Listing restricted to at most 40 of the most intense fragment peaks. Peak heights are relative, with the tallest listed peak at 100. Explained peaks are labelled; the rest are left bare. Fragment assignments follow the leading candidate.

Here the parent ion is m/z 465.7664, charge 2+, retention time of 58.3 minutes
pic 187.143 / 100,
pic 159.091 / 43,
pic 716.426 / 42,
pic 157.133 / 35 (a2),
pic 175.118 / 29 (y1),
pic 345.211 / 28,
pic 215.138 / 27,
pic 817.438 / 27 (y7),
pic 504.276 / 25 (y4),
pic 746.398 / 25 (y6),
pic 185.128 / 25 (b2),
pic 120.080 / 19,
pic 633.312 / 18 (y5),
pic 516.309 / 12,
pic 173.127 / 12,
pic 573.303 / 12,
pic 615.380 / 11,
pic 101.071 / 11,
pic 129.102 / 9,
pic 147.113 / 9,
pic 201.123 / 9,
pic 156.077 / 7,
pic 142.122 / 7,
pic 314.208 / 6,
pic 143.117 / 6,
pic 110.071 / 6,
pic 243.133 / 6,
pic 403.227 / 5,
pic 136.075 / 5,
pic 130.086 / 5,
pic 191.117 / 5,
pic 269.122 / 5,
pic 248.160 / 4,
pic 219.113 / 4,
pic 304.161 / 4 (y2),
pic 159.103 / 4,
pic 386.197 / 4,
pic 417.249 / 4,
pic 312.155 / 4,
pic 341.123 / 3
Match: IALESIER (99%)
Chemical formula: C40H71N11O14
Theoretical neutral mass: 929.5182 Da
Explained intensity: 30%
Bonds covered: 6 of 7

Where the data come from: Proteolysis was carried out with trypsin. Spectra were recorded on Q Exactive using HCD fragmentation.